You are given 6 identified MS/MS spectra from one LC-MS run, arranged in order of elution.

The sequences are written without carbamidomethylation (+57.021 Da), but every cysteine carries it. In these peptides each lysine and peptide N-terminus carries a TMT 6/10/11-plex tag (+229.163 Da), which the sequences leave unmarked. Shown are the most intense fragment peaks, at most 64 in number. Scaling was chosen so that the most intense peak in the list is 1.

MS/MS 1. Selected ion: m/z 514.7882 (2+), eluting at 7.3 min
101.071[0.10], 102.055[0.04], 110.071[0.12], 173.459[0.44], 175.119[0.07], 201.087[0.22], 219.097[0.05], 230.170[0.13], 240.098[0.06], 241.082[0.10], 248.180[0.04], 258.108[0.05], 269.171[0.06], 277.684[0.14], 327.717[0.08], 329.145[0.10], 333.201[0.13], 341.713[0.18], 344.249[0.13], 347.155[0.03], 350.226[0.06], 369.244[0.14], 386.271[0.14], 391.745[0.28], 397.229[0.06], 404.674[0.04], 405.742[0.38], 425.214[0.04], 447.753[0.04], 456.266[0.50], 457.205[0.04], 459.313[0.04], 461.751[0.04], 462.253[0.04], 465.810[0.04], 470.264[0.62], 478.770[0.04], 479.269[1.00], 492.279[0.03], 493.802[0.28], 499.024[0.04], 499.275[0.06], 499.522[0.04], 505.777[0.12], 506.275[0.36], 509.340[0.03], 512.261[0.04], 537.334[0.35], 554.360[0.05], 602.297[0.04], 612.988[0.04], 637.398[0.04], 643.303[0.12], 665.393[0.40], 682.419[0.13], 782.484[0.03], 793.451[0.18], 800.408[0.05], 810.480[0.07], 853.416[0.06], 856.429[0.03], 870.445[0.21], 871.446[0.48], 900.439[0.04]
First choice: RPAQQEA (confidence 95%)
PTMs: only the fixed ones | Backbone bonds with an ion: 5 of 6 | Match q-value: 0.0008 | Species: Homo sapiens
Labelled peaks:
101.071[0.10] immonium Q, 102.055[0.04] immonium E, 110.071[0.12] ?, 173.459[0.44] ?, 175.119[0.07] ?, 201.087[0.22] y2-H2O, 219.097[0.05] y2, 230.170[0.13] whole tag, 240.098[0.06] internal-QE-H2O, 241.082[0.10] ?, 248.180[0.04] ?, 258.108[0.05] internal-QE, 269.171[0.06] ?, 277.684[0.14] ?, 327.717[0.08] ?, 329.145[0.10] y3-H2O, 333.201[0.13] b4-NH3^2, 341.713[0.18] b4^2, 344.249[0.13] ?, 347.155[0.03] y3, 350.226[0.06] ?, 369.244[0.14] ?, 386.271[0.14] b1, 391.745[0.28] ?, 397.229[0.06] b5-NH3^2, 404.674[0.04] ?, 405.742[0.38] b5^2, 425.214[0.04] internal-PAQQ, 447.753[0.04] ?, 456.266[0.50] ?, 457.205[0.04] y4-H2O, 459.313[0.04] ?, 461.751[0.04] b6-NH3^2, 462.253[0.04] b6-NH3^2 isotope, 465.810[0.04] ?, 470.264[0.62] b6^2, 478.770[0.04] ?, 479.269[1.00] ?, 492.279[0.03] ?, 493.802[0.28] ?, 499.024[0.04] ?, 499.275[0.06] ?, 499.522[0.04] ?, 505.777[0.12] ?, 506.275[0.36] precursor-NH3^2, 509.340[0.03] ?, 512.261[0.04] ?, 537.334[0.35] b3-NH3, 554.360[0.05] b3, 602.297[0.04] ?, 612.988[0.04] ?, 637.398[0.04] ?, 643.303[0.12] y6, 665.393[0.40] b4-NH3, 682.419[0.13] b4, 782.484[0.03] a5, 793.451[0.18] b5-NH3, 800.408[0.05] ?, 810.480[0.07] b5, 853.416[0.06] ?, 856.429[0.03] ?, 870.445[0.21] ?, 871.446[0.48] ?, 900.439[0.04] ?

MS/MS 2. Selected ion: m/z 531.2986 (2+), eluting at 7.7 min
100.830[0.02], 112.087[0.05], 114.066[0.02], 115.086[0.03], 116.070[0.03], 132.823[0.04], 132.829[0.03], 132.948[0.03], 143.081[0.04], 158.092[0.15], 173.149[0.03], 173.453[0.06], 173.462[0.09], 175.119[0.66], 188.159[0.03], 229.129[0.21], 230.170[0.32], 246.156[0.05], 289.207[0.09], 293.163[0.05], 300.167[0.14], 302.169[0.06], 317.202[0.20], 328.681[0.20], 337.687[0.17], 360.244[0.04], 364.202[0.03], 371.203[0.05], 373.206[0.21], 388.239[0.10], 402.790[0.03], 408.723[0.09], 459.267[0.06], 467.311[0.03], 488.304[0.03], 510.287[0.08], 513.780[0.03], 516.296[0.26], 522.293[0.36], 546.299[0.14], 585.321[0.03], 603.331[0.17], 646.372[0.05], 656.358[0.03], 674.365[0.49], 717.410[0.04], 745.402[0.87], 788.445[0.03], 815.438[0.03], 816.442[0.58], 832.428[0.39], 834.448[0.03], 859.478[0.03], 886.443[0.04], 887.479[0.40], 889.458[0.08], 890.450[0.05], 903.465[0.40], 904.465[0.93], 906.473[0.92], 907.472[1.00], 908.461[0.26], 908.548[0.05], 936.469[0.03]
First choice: SAQSAAAAR (confidence 90%)
PTMs: only the fixed ones | Backbone bonds with an ion: 8 of 8
Labelled peaks:
100.830[0.02] ?, 112.087[0.05] immonium R-NH3, 114.066[0.02] ?, 115.086[0.03] internal-AA-CO, 116.070[0.03] ?, 132.823[0.04] ?, 132.829[0.03] ?, 132.948[0.03] ?, 143.081[0.04] internal-AA, 158.092[0.15] y1-NH3, 173.149[0.03] ?, 173.453[0.06] ?, 173.462[0.09] ?, 175.119[0.66] y1, 188.159[0.03] ?, 229.129[0.21] y2-NH3, 230.170[0.32] whole tag, 246.156[0.05] y2, 289.207[0.09] a1, 293.163[0.05] ?, 300.167[0.14] y3-NH3, 302.169[0.06] ?, 317.202[0.20] b1, 328.681[0.20] y7-H2O^2, 337.687[0.17] y7^2, 360.244[0.04] a2, 364.202[0.03] ?, 371.203[0.05] y4-NH3, 373.206[0.21] y8^2, 388.239[0.10] b2, 402.790[0.03] ?, 408.723[0.09] ?, 459.267[0.06] y5, 467.311[0.03] ?, 488.304[0.03] a3, 510.287[0.08] ?, 513.780[0.03] ?, 516.296[0.26] b3, 522.293[0.36] precursor-H2O^2, 546.299[0.14] y6, 585.321[0.03] b4-H2O, 603.331[0.17] b4, 646.372[0.05] a5, 656.358[0.03] b5-H2O, 674.365[0.49] b5, 717.410[0.04] a6, 745.402[0.87] b6, 788.445[0.03] a7, 815.438[0.03] ?, 816.442[0.58] b7, 832.428[0.39] ?, 834.448[0.03] ?, 859.478[0.03] a8, 886.443[0.04] ?, 887.479[0.40] b8, 889.458[0.08] ?, 890.450[0.05] ?, 903.465[0.40] ?, 904.465[0.93] ?, 906.473[0.92] ?, 907.472[1.00] ?, 908.461[0.26] ?, 908.548[0.05] ?, 936.469[0.03] ?

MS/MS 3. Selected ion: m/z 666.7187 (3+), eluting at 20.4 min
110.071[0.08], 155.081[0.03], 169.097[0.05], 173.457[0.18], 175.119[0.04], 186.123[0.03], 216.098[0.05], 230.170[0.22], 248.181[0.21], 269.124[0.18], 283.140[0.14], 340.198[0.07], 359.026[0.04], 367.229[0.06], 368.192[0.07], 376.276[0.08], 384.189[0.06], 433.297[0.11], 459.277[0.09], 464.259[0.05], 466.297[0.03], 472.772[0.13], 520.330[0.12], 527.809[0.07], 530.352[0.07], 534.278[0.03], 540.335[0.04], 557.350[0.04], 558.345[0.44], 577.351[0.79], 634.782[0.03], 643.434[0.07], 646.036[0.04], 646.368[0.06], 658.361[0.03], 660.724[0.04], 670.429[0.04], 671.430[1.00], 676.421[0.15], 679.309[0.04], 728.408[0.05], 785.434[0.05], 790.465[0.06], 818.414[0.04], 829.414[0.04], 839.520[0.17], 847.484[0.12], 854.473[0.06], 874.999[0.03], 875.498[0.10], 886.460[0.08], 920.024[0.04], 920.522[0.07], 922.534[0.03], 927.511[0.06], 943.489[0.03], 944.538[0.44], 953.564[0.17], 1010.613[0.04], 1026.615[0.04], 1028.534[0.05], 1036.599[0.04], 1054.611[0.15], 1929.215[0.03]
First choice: GATVLPANTPGNVGSGK (confidence 99%)
PTMs: only the fixed ones | Backbone bonds with an ion: 13 of 16 | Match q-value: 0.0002 | Species: Homo sapiens
Labelled peaks:
110.071[0.08] ?, 155.081[0.03] internal-PG, 169.097[0.05] internal-PA, 173.457[0.18] ?, 175.119[0.04] ?, 186.123[0.03] ?, 216.098[0.05] internal-NT, 230.170[0.22] whole tag, 248.181[0.21] ?, 269.124[0.18] internal-PGN, 283.140[0.14] internal-PAN, 340.198[0.07] ?, 359.026[0.04] ?, 367.229[0.06] ?, 368.192[0.07] internal-PGNV, 376.276[0.08] y1, 384.189[0.06] internal-PANT, 433.297[0.11] y2, 459.277[0.09] b3, 464.259[0.05] y8-NH3^2, 466.297[0.03] ?, 472.772[0.13] y8^2, 520.330[0.12] y3, 527.809[0.07] ?, 530.352[0.07] a4, 534.278[0.03] ?, 540.335[0.04] b4-H2O, 557.350[0.04] ?, 558.345[0.44] b4, 577.351[0.79] y4, 634.782[0.03] ?, 643.434[0.07] a5, 646.036[0.04] ?, 646.368[0.06] ?, 658.361[0.03] ?, 660.724[0.04] ?, 670.429[0.04] ?, 671.430[1.00] b5, 676.421[0.15] y5, 679.309[0.04] ?, 728.408[0.05] ?, 785.434[0.05] ?, 790.465[0.06] y6, 818.414[0.04] ?, 829.414[0.04] ?, 839.520[0.17] b7, 847.484[0.12] y7, 854.473[0.06] ?, 874.999[0.03] ?, 875.498[0.10] ?, 886.460[0.08] ?, 920.024[0.04] ?, 920.522[0.07] ?, 922.534[0.03] ?, 927.511[0.06] y8-NH3, 943.489[0.03] ?, 944.538[0.44] y8, 953.564[0.17] b8, 1010.613[0.04] ?, 1026.615[0.04] a9, 1028.534[0.05] ?, 1036.599[0.04] b9-H2O, 1054.611[0.15] b9, 1929.215[0.03] ?

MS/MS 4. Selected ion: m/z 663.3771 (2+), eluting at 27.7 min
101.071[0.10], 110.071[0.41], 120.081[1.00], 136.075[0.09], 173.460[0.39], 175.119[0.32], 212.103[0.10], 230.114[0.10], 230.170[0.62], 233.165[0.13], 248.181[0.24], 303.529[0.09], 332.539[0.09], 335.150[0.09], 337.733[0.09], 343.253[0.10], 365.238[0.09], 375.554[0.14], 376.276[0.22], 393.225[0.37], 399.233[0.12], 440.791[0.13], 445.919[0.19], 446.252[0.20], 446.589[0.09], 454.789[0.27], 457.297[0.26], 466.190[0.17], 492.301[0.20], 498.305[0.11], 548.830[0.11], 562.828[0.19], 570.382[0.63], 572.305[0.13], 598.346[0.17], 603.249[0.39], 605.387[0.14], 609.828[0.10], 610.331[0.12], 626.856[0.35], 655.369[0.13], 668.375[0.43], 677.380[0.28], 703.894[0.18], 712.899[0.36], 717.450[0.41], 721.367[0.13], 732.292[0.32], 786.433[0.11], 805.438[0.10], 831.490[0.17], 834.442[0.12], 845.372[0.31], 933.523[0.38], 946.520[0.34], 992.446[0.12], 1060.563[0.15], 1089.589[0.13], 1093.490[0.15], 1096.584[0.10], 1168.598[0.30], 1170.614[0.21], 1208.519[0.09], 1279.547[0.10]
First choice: YVIGVGDAFR (confidence 90%)
PTMs: only the fixed ones | Backbone bonds with an ion: 4 of 9 | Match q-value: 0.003 | Species: Homo sapiens
Labelled peaks:
101.071[0.10] ?, 110.071[0.41] ?, 120.081[1.00] immonium F, 136.075[0.09] immonium Y, 173.460[0.39] ?, 175.119[0.32] y1, 212.103[0.10] ?, 230.114[0.10] ?, 230.170[0.62] whole tag, 233.165[0.13] ?, 248.181[0.24] ?, 303.529[0.09] ?, 332.539[0.09] ?, 335.150[0.09] ?, 337.733[0.09] ?, 343.253[0.10] ?, 365.238[0.09] a1, 375.554[0.14] ?, 376.276[0.22] ?, 393.225[0.37] y3, 399.233[0.12] ?, 440.791[0.13] ?, 445.919[0.19] ?, 446.252[0.20] ?, 446.589[0.09] ?, 454.789[0.27] ?, 457.297[0.26] ?, 466.190[0.17] ?, 492.301[0.20] b2, 498.305[0.11] ?, 548.830[0.11] ?, 562.828[0.19] ?, 570.382[0.63] ?, 572.305[0.13] ?, 598.346[0.17] ?, 603.249[0.39] ?, 605.387[0.14] b3, 609.828[0.10] ?, 610.331[0.12] ?, 626.856[0.35] ?, 655.369[0.13] ?, 668.375[0.43] ?, 677.380[0.28] ?, 703.894[0.18] ?, 712.899[0.36] ?, 717.450[0.41] ?, 721.367[0.13] y7, 732.292[0.32] ?, 786.433[0.11] ?, 805.438[0.10] ?, 831.490[0.17] ?, 834.442[0.12] y8, 845.372[0.31] ?, 933.523[0.38] b7, 946.520[0.34] ?, 992.446[0.12] ?, 1060.563[0.15] ?, 1089.589[0.13] ?, 1093.490[0.15] ?, 1096.584[0.10] ?, 1168.598[0.30] ?, 1170.614[0.21] ?, 1208.519[0.09] ?, 1279.547[0.10] ?

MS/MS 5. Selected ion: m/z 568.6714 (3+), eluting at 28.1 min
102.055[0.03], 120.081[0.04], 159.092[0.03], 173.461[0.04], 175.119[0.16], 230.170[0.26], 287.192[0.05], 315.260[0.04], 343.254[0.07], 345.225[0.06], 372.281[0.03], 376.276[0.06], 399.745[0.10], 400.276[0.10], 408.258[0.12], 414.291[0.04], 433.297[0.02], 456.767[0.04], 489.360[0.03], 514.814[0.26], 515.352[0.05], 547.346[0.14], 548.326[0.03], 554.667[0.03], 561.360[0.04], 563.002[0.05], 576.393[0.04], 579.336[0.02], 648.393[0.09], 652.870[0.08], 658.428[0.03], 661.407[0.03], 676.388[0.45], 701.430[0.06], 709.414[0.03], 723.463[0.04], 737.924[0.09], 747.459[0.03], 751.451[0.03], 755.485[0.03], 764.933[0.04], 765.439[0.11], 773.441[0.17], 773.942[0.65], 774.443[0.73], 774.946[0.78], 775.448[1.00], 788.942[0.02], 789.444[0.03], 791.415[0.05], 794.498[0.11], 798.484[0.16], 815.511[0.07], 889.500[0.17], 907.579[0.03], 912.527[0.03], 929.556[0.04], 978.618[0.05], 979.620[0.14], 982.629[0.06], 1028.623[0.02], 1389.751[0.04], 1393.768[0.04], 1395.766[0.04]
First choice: GLFEVNPWKR (confidence 99%)
PTMs: only the fixed ones | Backbone bonds with an ion: 7 of 9 | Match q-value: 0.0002 | Species: Homo sapiens
Labelled peaks:
102.055[0.03] immonium E, 120.081[0.04] immonium F, 159.092[0.03] immonium W, 173.461[0.04] ?, 175.119[0.16] y1, 230.170[0.26] whole tag, 287.192[0.05] b1, 315.260[0.04] ?, 343.254[0.07] ?, 345.225[0.06] ?, 372.281[0.03] a2, 376.276[0.06] ?, 399.745[0.10] y4-NH3^2, 400.276[0.10] b2, 408.258[0.12] y4^2, 414.291[0.04] ?, 433.297[0.02] ?, 456.767[0.04] y5-NH3^2, 489.360[0.03] ?, 514.814[0.26] y6^2, 515.352[0.05] y2-NH3, 547.346[0.14] b3, 548.326[0.03] ?, 554.667[0.03] ?, 561.360[0.04] ?, 563.002[0.05] precursor-NH3^3, 576.393[0.04] ?, 579.336[0.02] y7^2, 648.393[0.09] a4, 652.870[0.08] y8^2, 658.428[0.03] ?, 661.407[0.03] ?, 676.388[0.45] b4, 701.430[0.06] y3-NH3, 709.414[0.03] y9^2, 723.463[0.04] ?, 737.924[0.09] ?, 747.459[0.03] ?, 751.451[0.03] ?, 755.485[0.03] ?, 764.933[0.04] ?, 765.439[0.11] ?, 773.441[0.17] ?, 773.942[0.65] ?, 774.443[0.73] ?, 774.946[0.78] ?, 775.448[1.00] ?, 788.942[0.02] ?, 789.444[0.03] ?, 791.415[0.05] ?, 794.498[0.11] ?, 798.484[0.16] y4-NH3, 815.511[0.07] y4, 889.500[0.17] b6, 907.579[0.03] ?, 912.527[0.03] y5-NH3, 929.556[0.04] y5, 978.618[0.05] ?, 979.620[0.14] ?, 982.629[0.06] ?, 1028.623[0.02] y6, 1389.751[0.04] ?, 1393.768[0.04] ?, 1395.766[0.04] ?

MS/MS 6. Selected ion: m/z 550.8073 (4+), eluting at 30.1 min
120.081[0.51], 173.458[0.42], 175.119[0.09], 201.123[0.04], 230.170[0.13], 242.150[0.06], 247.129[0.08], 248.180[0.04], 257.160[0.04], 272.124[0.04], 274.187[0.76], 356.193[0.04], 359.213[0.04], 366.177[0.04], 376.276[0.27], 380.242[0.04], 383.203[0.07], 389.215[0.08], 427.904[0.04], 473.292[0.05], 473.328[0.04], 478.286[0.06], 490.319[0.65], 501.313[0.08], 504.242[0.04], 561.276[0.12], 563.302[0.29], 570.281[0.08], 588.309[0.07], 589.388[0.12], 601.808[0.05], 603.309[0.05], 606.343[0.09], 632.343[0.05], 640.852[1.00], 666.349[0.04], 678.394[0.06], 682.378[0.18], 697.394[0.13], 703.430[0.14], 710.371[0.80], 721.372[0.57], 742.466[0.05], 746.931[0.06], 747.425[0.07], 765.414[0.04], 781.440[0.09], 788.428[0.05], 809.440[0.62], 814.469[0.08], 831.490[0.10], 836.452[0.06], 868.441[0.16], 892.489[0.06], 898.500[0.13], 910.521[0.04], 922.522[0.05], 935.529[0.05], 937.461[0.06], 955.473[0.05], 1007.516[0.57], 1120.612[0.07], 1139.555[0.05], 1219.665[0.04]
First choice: FTAGDFSTTVIQNVNK (confidence 99%)
PTMs: only the fixed ones | Backbone bonds with an ion: 10 of 15 | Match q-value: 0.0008 | Species: Homo sapiens
Labelled peaks:
120.081[0.51] immonium F, 173.458[0.42] ?, 175.119[0.09] ?, 201.123[0.04] ?, 230.170[0.13] whole tag, 242.150[0.06] ?, 247.129[0.08] ?, 248.180[0.04] ?, 257.160[0.04] ?, 272.124[0.04] ?, 274.187[0.76] ?, 356.193[0.04] internal-IQN, 359.213[0.04] ?, 366.177[0.04] ?, 376.276[0.27] y1, 380.242[0.04] ?, 383.203[0.07] ?, 389.215[0.08] ?, 427.904[0.04] ?, 473.292[0.05] y2-NH3, 473.328[0.04] ?, 478.286[0.06] b2, 490.319[0.65] y2, 501.313[0.08] ?, 504.242[0.04] ?, 561.276[0.12] ?, 563.302[0.29] ?, 570.281[0.08] ?, 588.309[0.07] ?, 589.388[0.12] y3, 601.808[0.05] ?, 603.309[0.05] ?, 606.343[0.09] b4, 632.343[0.05] ?, 640.852[1.00] ?, 666.349[0.04] ?, 678.394[0.06] ?, 682.378[0.18] ?, 697.394[0.13] ?, 703.430[0.14] y4, 710.371[0.80] ?, 721.372[0.57] b5, 742.466[0.05] ?, 746.931[0.06] ?, 747.425[0.07] ?, 765.414[0.04] ?, 781.440[0.09] ?, 788.428[0.05] ?, 809.440[0.62] ?, 814.469[0.08] y5-NH3, 831.490[0.10] y5, 836.452[0.06] ?, 868.441[0.16] b6, 892.489[0.06] ?, 898.500[0.13] ?, 910.521[0.04] ?, 922.522[0.05] ?, 935.529[0.05] ?, 937.461[0.06] b7-H2O, 955.473[0.05] b7, 1007.516[0.57] ?, 1120.612[0.07] ?, 1139.555[0.05] b9-H2O, 1219.665[0.04] ?

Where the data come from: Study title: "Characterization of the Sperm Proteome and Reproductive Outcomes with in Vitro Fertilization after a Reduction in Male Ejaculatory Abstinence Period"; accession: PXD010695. Species sampled: Homo sapiens. The proteins were cleaved with trypsin. The measurements used Orbitrap Fusion as the mass spectrometer and HCD for fragmentation.